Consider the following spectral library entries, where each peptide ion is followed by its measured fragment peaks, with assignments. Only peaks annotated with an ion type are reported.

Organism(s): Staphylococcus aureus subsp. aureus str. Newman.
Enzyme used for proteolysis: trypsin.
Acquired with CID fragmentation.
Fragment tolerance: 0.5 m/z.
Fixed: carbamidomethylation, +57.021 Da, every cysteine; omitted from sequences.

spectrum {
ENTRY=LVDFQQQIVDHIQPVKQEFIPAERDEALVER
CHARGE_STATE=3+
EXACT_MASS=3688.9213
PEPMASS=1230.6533
587.41 : 65 [y5]
643.05 : 190 [y11++]
716.46 : 195 [y6]
717.51 : 60 [y6 isotope]
773.18 : 133 [y13++]
842.54 : 49 [b7-NH3]
859.40 : 50 [b7]
901.61 : 49 [y15++]
965.86 : 102 [y16++]
972.60 : 50 [b8]
1063.91 : 608 [y18++]
1072.73 : 51 [y27+++]
1121.98 : 571 [y28+++]
1128.06 : 160 [y19++]
1184.47 : 162 [y20++]
1186.73 : 81 [b10]
1187.75 : 108 [y10]
1252.96 : 999 [y21++]
1267.61 : 50 [y11-NH3]
1310.24 : 66 [y22++]
1323.83 : 72 [b11]
1360.11 : 320 [y23++]
1416.61 : 172 [y24++]
1436.93 : 68 [b12]
1437.87 : 57 [b12 isotope]
1488.15 : 149 [b25++]
1527.80 : 70 [y13-NH3]
1544.55 : 106 [y26++]
1564.85 : 107 [b13]
1565.86 : 116 [b13 isotope]
1739.73 : 51 [y29++]
1758.75 : 135 [b30++]
}
Probability: 99%

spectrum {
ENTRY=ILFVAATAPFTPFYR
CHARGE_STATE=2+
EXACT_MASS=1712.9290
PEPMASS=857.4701
582.30 : 137 [y4]
615.34 : 81 [b6]
698.46 : 130 [b7-H2O]
716.45 : 68 [b7]
744.44 : 49 [y13++]
769.50 : 337 [b8-H2O]
787.49 : 266 [b8]
848.30 : 93 [precursor-H2O++]
927.52 : 999 [y7]
998.57 : 218 [y8]
999.37 : 50 [y8 isotope]
1099.60 : 222 [y9]
1114.72 : 66 [b11-H2O]
1170.47 : 166 [y10]
1171.40 : 48 [y10 isotope]
1223.60 : 48 [y11-H2O]
}
Probability: 99%